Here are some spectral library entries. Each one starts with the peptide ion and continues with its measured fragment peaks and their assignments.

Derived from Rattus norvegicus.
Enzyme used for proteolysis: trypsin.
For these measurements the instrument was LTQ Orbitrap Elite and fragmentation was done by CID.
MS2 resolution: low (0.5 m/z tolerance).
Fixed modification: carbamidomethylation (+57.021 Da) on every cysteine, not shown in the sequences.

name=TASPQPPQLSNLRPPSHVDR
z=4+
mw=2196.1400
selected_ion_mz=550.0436
203.2 (19)
226.0 (26)
260.2 (23) b3
295.2 (17)
312.2 (14)
350.2 (18)
395.3 (25)
426.6 (52)
451.7 (18)
456.7 (36)
461.3 (14)
464.6 (16)
467.2 (23)
468.2 (14)
476.5 (15)
481.1 (43)
482.5 (24)
484.2 (18)
485.5 (999) b5
486.8 (16)
487.9 (28)
493.4 (27)
495.3 (16)
498.6 (34)
500.7 (15)
502.8 (422)
505.5 (16)
507.2 (796) y13 3+
509.6 (31)
511.4 (15)
512.5 (14)
514.0 (45)
515.1 (38)
516.3 (13)
517.3 (18)
518.3 (26)
519.5 (34)
520.4 (17)
522.5 (14)
523.7 (64)
527.5 (41)
528.2 (36)
528.9 (22)
530.0 (31)
531.2 (32)
532.3 (87)
533.3 (43)
534.8 (72)
536.1 (27)
537.2 (32)
538.1 (68)
539.1 (72)
540.5 (110)
541.4 (194)
543.8 (20)
566.2 (15)
571.9 (578) y15 3+
572.7 (30)
596.0 (64)
597.1 (17)
608.9 (29)
625.5 (20)
626.5 (17)
639.5 (130) y11 2+
640.4 (14)
641.6 (15)
643.7 (16)
645.6 (29)
647.0 (577) y17 3+
648.0 (24)
649.1 (83)
652.4 (15)
655.6 (14)
663.4 (127)
669.0 (13)
670.5 (16)
674.2 (14)
675.9 (337) y18 3+
681.9 (13)
685.0 (29)
685.9 (21)
690.9 (26)
696.0 (93) y12 2+ or b13 2+
696.9 (26)
697.9 (21)
701.6 (15)
704.7 (15)
709.1 (15)
709.9 (38)
711.0 (31)
723.9 (14)
731.3 (27)
732.2 (29)
789.4 (13)
808.7 (23)
857.1 (71) y15 2+
858.1 (15)
871.6 (38)
872.5 (22)
873.6 (14)
Probability: 95%

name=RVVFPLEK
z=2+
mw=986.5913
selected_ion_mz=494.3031
147.2 (63) y1
187.1 (49)
200.3 (57)
215.1 (104)
228.1 (126) a2
240.1 (88)
242.2 (54)
258.1 (229) y2-H2O
276.2 (104) y2
288.2 (49)
300.2 (120)
340.1 (98)
341.3 (66)
355.3 (99) b3
389.3 (44) y3
396.9 (50)
398.1 (55)
408.7 (243)
414.9 (50)
435.6 (72)
436.9 (56)
439.1 (45)
447.9 (53)
450.1 (41)
453.4 (56)
454.3 (58)
456.6 (68)
457.4 (42)
458.2 (41)
459.3 (145)
460.9 (58)
463.3 (70)
464.5 (54)
466.3 (57)
467.3 (61)
468.2 (87) y4-H2O
471.4 (99)
472.4 (129)
473.5 (99)
474.3 (125) a4
475.3 (115)
476.2 (175)
477.2 (94)
478.4 (138)
479.4 (120)
480.5 (54)
481.8 (219)
482.7 (160)
483.5 (270)
484.5 (505)
485.5 (741) p-H2O 2+
486.3 (240) y4
487.4 (204)
488.3 (64)
502.3 (459) b4
503.3 (125) b4 13C
531.6 (52)
533.0 (354)
534.0 (63)
546.0 (57)
568.5 (246)
569.4 (70)
571.0 (63)
588.3 (55)
598.5 (125)
599.5 (44)
601.3 (42)
615.5 (287)
616.4 (54)
618.4 (48)
619.5 (42)
633.1 (999)
633.8 (224)
634.4 (80)
646.4 (120)
647.3 (62)
659.0 (158)
662.4 (56)
663.9 (84)
681.6 (48)
684.5 (138) a6
685.4 (73)
688.4 (43)
690.6 (528)
691.4 (168)
699.2 (59)
712.4 (779) b6
713.4 (273) b6 13C
717.4 (79)
759.5 (236)
760.5 (113)
813.6 (44)
816.4 (48)
831.6 (87) y7
841.5 (795) b7
842.5 (343) b7 13C
857.5 (60)
858.5 (57)
859.5 (87)
860.6 (40)
Probability: 99%

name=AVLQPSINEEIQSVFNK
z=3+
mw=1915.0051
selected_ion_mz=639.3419
284.3 (39) b3
361.3 (43)
381.3 (177)
408.2 (77) y3
409.2 (225)
412.2 (72)
419.4 (46)
420.2 (47)
480.4 (231)
494.3 (39)
507.3 (74) y4
508.3 (999)
526.3 (44)
533.6 (52)
540.5 (73)
541.2 (63)
548.1 (41)
556.2 (78)
557.4 (86)
567.3 (47)
575.4 (39)
577.3 (68)
581.6 (55)
582.6 (124)
583.6 (61)
585.4 (39)
589.7 (39)
593.4 (97)
594.3 (122) y5
595.5 (120)
598.0 (98) b11 2+
599.4 (40)
600.6 (50)
602.5 (42)
603.5 (129)
604.4 (175) y10 2+
605.6 (42)
606.8 (65)
607.4 (58)
608.4 (113)
609.6 (69)
610.6 (119)
611.4 (65)
612.3 (62)
613.4 (108)
615.5 (60)
616.4 (61)
618.0 (133)
619.0 (296)
620.0 (43)
621.3 (419)
622.3 (175)
623.3 (45)
624.3 (195)
625.2 (281)
627.2 (196)
628.1 (220)
629.1 (82)
630.1 (234)
631.0 (181)
650.4 (42)
669.7 (38)
670.4 (76)
696.6 (87) b13-H2O 2+
705.6 (79)
706.6 (44)
709.5 (88) b7
722.5 (157) y6
741.7 (57)
742.7 (42)
743.7 (60)
744.6 (106)
746.0 (172) b14-H2O 2+
750.4 (87)
752.8 (142) y13 2+
753.4 (135)
755.1 (47)
770.7 (49)
771.5 (59)
779.2 (49)
783.5 (70)
790.5 (41)
798.1 (46)
799.4 (59)
801.3 (55)
806.9 (137)
807.6 (57)
808.5 (45)
817.2 (56)
827.7 (66)
828.5 (100) b15 2+
829.6 (51)
835.6 (55) y7
838.8 (45)
858.4 (91)
859.7 (45)
873.4 (58)
874.3 (42)
1081.6 (73) b10
1082.6 (53) b10 13C
Probability: 99%